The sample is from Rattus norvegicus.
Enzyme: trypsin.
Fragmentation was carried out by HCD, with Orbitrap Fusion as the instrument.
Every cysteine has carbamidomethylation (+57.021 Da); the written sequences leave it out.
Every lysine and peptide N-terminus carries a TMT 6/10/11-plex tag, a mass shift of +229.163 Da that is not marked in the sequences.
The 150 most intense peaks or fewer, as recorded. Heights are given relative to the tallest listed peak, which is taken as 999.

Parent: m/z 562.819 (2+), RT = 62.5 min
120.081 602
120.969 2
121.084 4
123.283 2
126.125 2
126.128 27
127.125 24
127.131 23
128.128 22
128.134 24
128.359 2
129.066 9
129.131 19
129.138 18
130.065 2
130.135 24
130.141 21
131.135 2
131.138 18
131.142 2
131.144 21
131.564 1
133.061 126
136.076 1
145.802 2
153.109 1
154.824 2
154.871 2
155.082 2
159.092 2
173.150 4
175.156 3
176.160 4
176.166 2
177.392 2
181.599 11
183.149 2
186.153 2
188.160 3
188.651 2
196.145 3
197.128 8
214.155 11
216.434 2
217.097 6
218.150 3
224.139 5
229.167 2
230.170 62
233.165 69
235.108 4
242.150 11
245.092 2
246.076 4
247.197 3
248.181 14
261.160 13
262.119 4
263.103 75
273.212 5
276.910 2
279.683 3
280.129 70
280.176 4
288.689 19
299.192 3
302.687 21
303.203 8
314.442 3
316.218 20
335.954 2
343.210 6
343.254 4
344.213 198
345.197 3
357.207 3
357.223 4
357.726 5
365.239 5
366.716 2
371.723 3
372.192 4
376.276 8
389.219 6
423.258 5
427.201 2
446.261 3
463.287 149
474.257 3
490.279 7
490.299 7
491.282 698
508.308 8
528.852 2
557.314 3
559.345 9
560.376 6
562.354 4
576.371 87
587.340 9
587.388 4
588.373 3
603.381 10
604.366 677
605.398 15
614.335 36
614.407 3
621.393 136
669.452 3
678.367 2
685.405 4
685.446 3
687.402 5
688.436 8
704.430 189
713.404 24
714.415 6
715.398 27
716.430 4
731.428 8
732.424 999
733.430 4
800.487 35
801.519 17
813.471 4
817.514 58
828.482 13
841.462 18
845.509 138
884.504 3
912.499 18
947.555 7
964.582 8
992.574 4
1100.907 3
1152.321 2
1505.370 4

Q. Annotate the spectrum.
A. 133.061 is y1+, 280.129 is y2+, 344.213 is b1+, 491.282 is b2+, 604.366 is b3+, 732.424 is b4+, 845.509 is b5+, 992.574 is b6+, 262.119 is y2-H2O+, 263.103 is y2-NH3+, 474.257 is b2-NH3+, 587.340 is b3-NH3+, 715.398 is b4-NH3+, 828.482 is b5-NH3+, 316.218 is a1+, 463.287 is a2+, 576.371 is a3+, 704.430 is a4+, 817.514 is a5+, 964.582 is a6+, 214.155 is int LQ-CO, 233.165 is int FL-CO, 242.150 is int LQ, 261.160 is int FL, 389.219 is int FLQ, 120.081 is F immonium, 230.170 is tag ion, 126.125 is reporter, 126.128 is reporter, 127.125 is reporter, 127.131 is reporter, 128.128 is reporter, 128.134 is reporter, 129.131 is reporter, 129.138 is reporter, 130.135 is reporter, 130.141 is reporter, 131.135 is reporter, 131.138 is reporter, 131.142 is reporter, 131.144 is reporter, 121.084 is F immonium iso1, 733.430 is b4+ iso1

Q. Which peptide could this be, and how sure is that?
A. NFLQLFN
Match confidence: 99%

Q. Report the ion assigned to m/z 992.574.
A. m/z 992.574 is identified as b6+, representing the first 6 residues (NFLQLF), charge 1+.

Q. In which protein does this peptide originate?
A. ATP-binding cassette, subfamily G (WHITE), member 3 (Gbp6, A0A8I6A6V0), residues 652 to 658; the same sequence is also encoded elsewhere (other genes: 2).

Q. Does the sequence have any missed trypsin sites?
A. It has none.